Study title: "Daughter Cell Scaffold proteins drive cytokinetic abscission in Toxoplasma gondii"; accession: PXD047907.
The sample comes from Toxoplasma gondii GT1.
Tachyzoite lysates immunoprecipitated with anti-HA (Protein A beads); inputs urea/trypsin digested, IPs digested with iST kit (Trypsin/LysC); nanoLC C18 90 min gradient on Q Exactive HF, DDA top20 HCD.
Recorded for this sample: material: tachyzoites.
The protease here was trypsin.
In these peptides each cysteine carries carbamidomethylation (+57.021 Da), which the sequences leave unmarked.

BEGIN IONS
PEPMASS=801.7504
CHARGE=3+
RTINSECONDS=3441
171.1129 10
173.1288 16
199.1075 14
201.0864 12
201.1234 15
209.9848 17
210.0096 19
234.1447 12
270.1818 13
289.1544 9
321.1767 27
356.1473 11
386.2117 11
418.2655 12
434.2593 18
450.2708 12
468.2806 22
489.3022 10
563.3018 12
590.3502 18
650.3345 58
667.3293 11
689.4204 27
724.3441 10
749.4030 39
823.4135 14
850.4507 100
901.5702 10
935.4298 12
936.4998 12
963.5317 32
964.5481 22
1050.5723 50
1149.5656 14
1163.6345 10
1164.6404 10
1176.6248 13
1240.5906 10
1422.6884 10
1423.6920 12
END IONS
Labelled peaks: 234.1447: y2 +SK | 321.1767: y3 +S | 434.2593: y4 +I | 563.3018: y5 +E | 650.3345: y6 +S | 749.4030: y7 +V | 850.4507: y8 +T | 963.5317: y9 +I | 1050.5723: y10 +S | 1163.6345: y11 +L | 171.1129: b2 +LG | 270.1818: b3 +V | 468.2806: b5 +PT | 823.4135: b8 +PEE | 936.4998: b9 +L | 1240.5906: b12 +GSC | 450.2708: b5-H2O | 1422.6884: b14-H2O | 173.1288: int LS-CO | 199.1075: int PT | 201.1234: int LS | 356.1473: int PEE | 667.3293: int PTPEEL | 1164.6404: y11 M+1 | 1423.6920: b14-H2O M+1
Candidate: LGVPTPEELGSCLSITVSEISSK
Certainty: 0.99
Calculated mass: 2402.2251 Da
Mass error: +1.8 ppm
Intensity explained: 72%
Bonds covered: 15 of 22
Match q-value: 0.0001
Protein match: CCT-theta (TGGT1_287500, S7UPG8)
Residues: 336-358
Order not shown by the fragments: L1-G2, P4-T5, P6-E8, G10-C12, S22-K23